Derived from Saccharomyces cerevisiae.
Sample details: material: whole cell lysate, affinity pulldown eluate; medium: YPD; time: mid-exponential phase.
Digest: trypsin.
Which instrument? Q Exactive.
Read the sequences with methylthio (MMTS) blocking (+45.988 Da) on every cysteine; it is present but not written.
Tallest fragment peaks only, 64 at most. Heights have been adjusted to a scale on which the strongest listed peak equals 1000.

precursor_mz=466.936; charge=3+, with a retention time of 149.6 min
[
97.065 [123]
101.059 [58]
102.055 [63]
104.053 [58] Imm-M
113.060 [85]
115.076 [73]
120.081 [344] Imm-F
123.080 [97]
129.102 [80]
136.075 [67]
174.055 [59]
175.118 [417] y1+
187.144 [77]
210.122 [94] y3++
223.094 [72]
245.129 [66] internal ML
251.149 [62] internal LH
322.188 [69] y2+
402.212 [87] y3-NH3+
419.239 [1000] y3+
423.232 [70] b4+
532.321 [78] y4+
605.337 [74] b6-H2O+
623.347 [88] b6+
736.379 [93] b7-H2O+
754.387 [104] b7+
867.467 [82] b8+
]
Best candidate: TALHLSMLIPFR
Match confidence: 99%
Elemental formula: C65H107N17O15S | Explained intensity: 77% | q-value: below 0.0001 | Taxon: Saccharomyces cerevisiae | Measured neutral mass: 1397.786 Da | Order not fixed by the main ion series: T1-H4, L5-S6